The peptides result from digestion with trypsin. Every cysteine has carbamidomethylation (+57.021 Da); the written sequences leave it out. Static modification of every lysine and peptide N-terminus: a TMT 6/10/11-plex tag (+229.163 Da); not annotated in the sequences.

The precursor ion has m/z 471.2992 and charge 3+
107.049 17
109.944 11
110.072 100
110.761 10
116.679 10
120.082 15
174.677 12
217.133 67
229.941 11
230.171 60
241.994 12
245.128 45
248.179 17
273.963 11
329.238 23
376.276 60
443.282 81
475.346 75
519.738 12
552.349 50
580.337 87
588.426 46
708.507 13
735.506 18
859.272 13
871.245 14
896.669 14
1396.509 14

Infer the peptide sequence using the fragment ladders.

With m/z 471.2992 and charge 3+, the precursor has a neutral mass of 1410.876 Da.

Start at 19.018 (water plus a proton) and follow the y series from the C-terminus:
y1 376.276: +357.258 = K(+229.16)
y2 475.346: +99.070 = V
y3 588.426: +113.080 = L/I
y4 735.506: +147.080 = F
Subtracting the last y ion from MH+: 676.38 = residues left unassigned

Beginning at a proton (1.007), read the b ions from the N-terminus:
b1 329.238: +328.231 = V with the terminal +229.16
b2 443.282: +114.044 = N
b3 580.337: +137.055 = H

Across the two ladders, b 580.337 to the complement of y 735.506: 97.05 = P

The matched sequence, VNHPFIVK, has a theoretical mass of 1410.875 Da. The mass differences alone cannot distinguish L from I.

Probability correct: 99%
Explained peaks:
* 110.072 = imm(H)
* 580.337 = b3
* 443.282 = b2
* 475.346 = y2
* 217.133 = int(PF-CO)
* 376.276 = y1
* 230.171 = cleaved tag
* 552.349 = a3
* 588.426 = y3
* 245.128 = int(PF)
* 329.238 = b1
* 735.506 = y4
* 120.082 = imm(F)